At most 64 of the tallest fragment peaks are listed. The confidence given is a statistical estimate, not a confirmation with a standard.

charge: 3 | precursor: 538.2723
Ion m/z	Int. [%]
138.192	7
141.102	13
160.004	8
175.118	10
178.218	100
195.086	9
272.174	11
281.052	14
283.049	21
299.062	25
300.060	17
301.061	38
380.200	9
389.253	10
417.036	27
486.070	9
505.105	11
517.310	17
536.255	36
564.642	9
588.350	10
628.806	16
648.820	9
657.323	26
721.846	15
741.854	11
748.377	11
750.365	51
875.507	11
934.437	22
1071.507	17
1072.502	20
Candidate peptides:
#1 IWK(+114.04)HGEC(+57.02)AQTIR	0.99
Modified residues: a diglycine remnant of ubiquitin on K3 and carbamidomethylation on C7; Mass error: +0.7 ppm; Intensity explained: 42%; Bonds covered: 9 of 11; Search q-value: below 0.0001; From protein: Phospholipase A-2-activating protein (PLAA, Q9Y263); Protein's organism: Homo sapiens
What each peak is: 175.118 = y1, 389.253 = y3, 517.310 = y4, 588.350 = y5, 748.377 = y6, 934.437 = y8, 1071.507 = y9, 536.255 = y9++, 657.323 = y10++, 750.365 = y11++, 648.820 = y10-NH3++, 741.854 = y11-NH3++, 272.174 = a2, 1072.502 = y9 iso1

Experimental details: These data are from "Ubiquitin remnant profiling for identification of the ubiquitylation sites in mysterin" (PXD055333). The sample comes from Homo sapiens. Conditions of this sample: strain: HEK293T; material: cells; genotype: mysterin RING finger mutant (H4014N) overexpression; extract: K-ε-GG ubiquitin remnant peptide enrichment. Digestion enzyme: trypsin. MS2 spectra: HCD, acquired on Orbitrap Fusion Lumos.